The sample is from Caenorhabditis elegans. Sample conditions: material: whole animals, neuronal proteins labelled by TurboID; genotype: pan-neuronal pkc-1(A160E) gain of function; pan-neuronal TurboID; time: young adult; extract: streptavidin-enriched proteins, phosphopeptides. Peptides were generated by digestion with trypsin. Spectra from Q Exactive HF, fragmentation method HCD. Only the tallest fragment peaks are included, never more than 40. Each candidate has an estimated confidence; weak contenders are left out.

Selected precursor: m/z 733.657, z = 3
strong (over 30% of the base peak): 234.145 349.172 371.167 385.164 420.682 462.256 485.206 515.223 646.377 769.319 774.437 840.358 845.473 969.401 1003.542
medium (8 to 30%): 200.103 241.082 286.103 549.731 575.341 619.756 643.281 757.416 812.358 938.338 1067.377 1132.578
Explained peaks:
y2 +SK: 234.145
y3 +D: 349.172
y4 +L: 462.256
y5 +L: 575.341
y6 +A: 646.377
y7 +Q: 774.437
y8 +A: 845.473
y10 +GT: 1003.542
y11 +E: 1132.578
b5: 515.223
b7 +GA: 643.281
b10 +S[+79.9663]GA: 938.338
b11 +E: 1067.377
y7-NH3: 757.416
b9-H3PO4: 769.319
b9-H3PO4²⁺: 385.164
b10-H3PO4: 840.358
b10-H3PO4²⁺: 420.682
b11-H3PO4: 969.401
b11-H3PO4²⁺: 485.206
b12-H3PO4²⁺: 549.731
internal-AQ: 200.103
Candidates, best first:
  REGGDGAS[+79.9663]GAEEGTAQALLDSK | near certain
Mods: phosphorylation on S8
Formula: C84H140N27O40P
Share of listed intensity explained: 91%
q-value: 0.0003
Organism: Caenorhabditis elegans
Precursor neutral mass: 2197.949 Da
Residues whose order the peaks leave open: R1-D5, G6-A7, S8-A10, G13-T14, S21-K22